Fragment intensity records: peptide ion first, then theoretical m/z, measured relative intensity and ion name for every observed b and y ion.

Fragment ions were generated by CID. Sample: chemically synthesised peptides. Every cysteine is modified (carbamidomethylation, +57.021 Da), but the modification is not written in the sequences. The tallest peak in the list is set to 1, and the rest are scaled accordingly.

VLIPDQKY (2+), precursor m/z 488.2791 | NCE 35
<peaks>
182.081 0.020 <y1+>
213.160 0.390 <b2+>
326.244 0.330 <b3+>
382.203 0.130 <y6++>
438.235 0.040 <y3+>
538.324 0.030 <b5+>
650.314 1.000 <y5+>
763.398 0.300 <y6+>
794.477 0.030 <b7+>
</peaks>

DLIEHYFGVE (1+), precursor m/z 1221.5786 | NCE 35
<peaks>
608.304 0.170 <b5+>
614.282 0.010 <y5+>
751.341 0.110 <y6+>
771.367 0.520 <b6+>
880.384 0.040 <y7+>
918.436 0.380 <b7+>
975.457 0.330 <b8+>
993.468 0.020 <y8+>
1074.526 1.000 <b9+>
1106.552 0.070 <y9+>
</peaks>

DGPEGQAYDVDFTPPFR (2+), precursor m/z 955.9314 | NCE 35
<peaks>
399.151 0.020 <b4+>
419.240 0.030 <y3+>
456.173 0.030 <b5+>
516.293 1.000 <y4+>
584.231 0.060 <b6+>
617.341 0.250 <y5+>
628.801 0.010 <y10++>
655.268 0.070 <b7+>
664.320 0.100 <y11++>
756.859 0.010 <y13++>
764.409 0.130 <y6+>
818.332 0.110 <b8+>
821.381 0.090 <y14++>
869.907 0.240 <y15++>
879.436 0.320 <y7+>
898.418 0.100 <y16++>
933.358 0.110 <b9+>
978.504 0.100 <y8+>
1032.427 0.180 <b10+>
1093.531 0.220 <y9+>
1147.454 0.090 <b11+>
1256.595 0.260 <y10+>
1294.522 0.120 <b12+>
1327.632 0.210 <y11+>
1395.570 0.470 <b13+>
1455.690 0.040 <y12+>
1512.712 0.060 <y13+>
1736.744 0.030 <b16+>
1738.807 0.020 <y15+>
</peaks>

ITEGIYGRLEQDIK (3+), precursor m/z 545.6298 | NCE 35
<peaks>
215.139 0.070 <b2+>
260.197 0.060 <y2+>
479.769 0.040 <y8++>
502.282 0.010 <b9++>
514.287 0.020 <b5+>
561.301 0.100 <y9++>
617.843 0.030 <y10++>
646.354 0.220 <y11++>
688.346 0.120 <b12++>
710.875 1.000 <y12++>
761.399 0.360 <y13++>
</peaks>

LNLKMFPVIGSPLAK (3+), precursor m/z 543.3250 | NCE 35
<peaks>
228.134 0.030 <b2+>
341.218 0.030 <b3+>
343.216 0.420 <y7++>
422.741 0.400 <b7++>
428.287 0.030 <y4+>
441.276 0.130 <y9++>
469.313 0.010 <b4+>
472.275 0.490 <b8++>
514.811 0.070 <y10++>
515.319 0.210 <y5+>
528.817 0.390 <b9++>
557.328 0.060 <b10++>
572.340 1.000 <y6+>
600.354 0.020 <b5+>
644.378 0.040 <y12++>
685.424 0.810 <y7+>
700.920 0.130 <y13++>
705.913 0.060 <b13++>
741.431 0.020 <b14++>
747.422 0.130 <b6+>
757.942 0.030 <y14++>
784.493 0.070 <y8+>
881.545 0.010 <y9+>
943.543 0.410 <b8+>
</peaks>

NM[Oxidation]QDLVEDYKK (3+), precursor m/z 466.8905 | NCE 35
<peaks>
147.113 0.069 <y1+>
219.639 0.138 <y3++>
262.086 0.207 <b2+>
275.208 0.034 <y2+>
277.153 0.103 <y4++>
341.674 0.207 <y5++>
390.144 0.069 <b3+>
391.208 0.345 <y6++>
438.271 0.310 <y3+>
447.750 0.759 <y7++>
505.171 1.000 <b4+>
553.298 0.276 <y4+>
569.293 0.896 <y9++>
618.255 0.759 <b5+>
626.779 0.034 <b10++>
642.811 0.448 <y10++>
682.341 0.793 <y5+>
717.324 0.138 <b6+>
781.409 0.103 <y6+>
</peaks>

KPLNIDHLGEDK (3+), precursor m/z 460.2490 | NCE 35
<peaks>
147.113 0.040 <y1+>
226.155 0.040 <b2+>
262.140 0.240 <y2+>
349.677 0.120 <y6++>
409.730 0.130 <b7++>
448.204 0.320 <y4+>
466.272 0.020 <b8++>
494.782 0.020 <b9++>
520.754 0.030 <y9++>
559.304 0.360 <b10++>
561.288 0.130 <y5+>
566.366 0.010 <b5+>
577.296 0.080 <y10++>
616.817 0.320 <b11++>
625.822 1.000 <y11++>
681.393 0.060 <b6+>
698.347 0.030 <y6+>
813.374 0.030 <y7+>
818.452 0.030 <b7+>
1040.501 0.030 <y9+>
</peaks>